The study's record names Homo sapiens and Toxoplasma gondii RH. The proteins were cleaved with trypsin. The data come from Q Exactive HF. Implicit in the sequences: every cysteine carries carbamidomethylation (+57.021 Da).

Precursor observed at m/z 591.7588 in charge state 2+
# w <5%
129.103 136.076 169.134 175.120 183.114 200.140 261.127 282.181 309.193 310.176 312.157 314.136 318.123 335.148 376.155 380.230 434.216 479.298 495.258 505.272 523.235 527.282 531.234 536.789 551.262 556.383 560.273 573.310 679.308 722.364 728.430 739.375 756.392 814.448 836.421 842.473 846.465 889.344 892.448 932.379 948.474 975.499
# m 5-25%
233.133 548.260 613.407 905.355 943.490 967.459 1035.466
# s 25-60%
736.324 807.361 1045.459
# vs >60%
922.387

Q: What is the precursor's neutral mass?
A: Taking the proton mass 1.00728 off the m/z and then multiplying by 2 gives 1181.503 Da.

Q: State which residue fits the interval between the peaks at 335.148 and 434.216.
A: The step is 99.068; valine (V) has residue mass 99.068 and matches it.

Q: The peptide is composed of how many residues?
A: Length: 10 residues.

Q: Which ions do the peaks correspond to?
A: 175.120: y1 +R | 335.148: y2 +C | 434.216: y3 +V | 548.260: y4 +N | 679.308: y5 +M | 736.324: y6 +G | 807.361: y7 +A | 922.387: y8 +D | 1035.466: y9 +I | 261.127: b2 +M(ox)I | 376.155: b3 +D | 318.123: y2-NH3 | 531.234: y4-NH3 | 905.355: y8-NH3 | 312.157: b3-CH4SO | 233.133: a2

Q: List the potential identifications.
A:
1) M(ox)IDAGMNVCR (99%)